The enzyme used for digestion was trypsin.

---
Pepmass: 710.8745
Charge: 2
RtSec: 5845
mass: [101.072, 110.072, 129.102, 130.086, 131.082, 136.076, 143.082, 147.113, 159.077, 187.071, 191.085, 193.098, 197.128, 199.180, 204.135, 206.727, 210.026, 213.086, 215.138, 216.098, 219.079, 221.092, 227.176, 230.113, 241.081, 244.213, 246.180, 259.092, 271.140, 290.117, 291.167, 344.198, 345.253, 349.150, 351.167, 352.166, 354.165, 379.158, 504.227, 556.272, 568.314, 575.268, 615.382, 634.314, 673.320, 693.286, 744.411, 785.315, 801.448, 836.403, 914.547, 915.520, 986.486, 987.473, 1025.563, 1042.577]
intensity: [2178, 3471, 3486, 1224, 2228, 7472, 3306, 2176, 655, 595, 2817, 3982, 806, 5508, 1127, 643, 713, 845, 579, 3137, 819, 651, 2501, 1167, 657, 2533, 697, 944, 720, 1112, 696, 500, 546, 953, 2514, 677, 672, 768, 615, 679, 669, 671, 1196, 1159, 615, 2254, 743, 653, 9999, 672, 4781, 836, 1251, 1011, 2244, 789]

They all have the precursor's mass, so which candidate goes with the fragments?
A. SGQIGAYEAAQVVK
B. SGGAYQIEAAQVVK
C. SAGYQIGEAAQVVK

(C)

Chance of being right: 99%
Fragment matches: 101.072 -> immonium Q, 129.102 -> y_1-H2O, 130.086 -> y_1-NH3, 131.082 -> a_2, 136.076 -> immonium Y, 147.113 -> y_1, 159.077 -> b_2, 216.098 -> b_3, 246.180 -> y_2, 271.140 -> int. AAQ, 345.253 -> y_3, 349.150 -> int. GYQ, 351.167 -> a_4, 379.158 -> b_4, 615.382 -> y_6, 744.411 -> y_7, 801.448 -> y_8, 914.547 -> y_9, 1025.563 -> y_10-NH3, 1042.577 -> y_10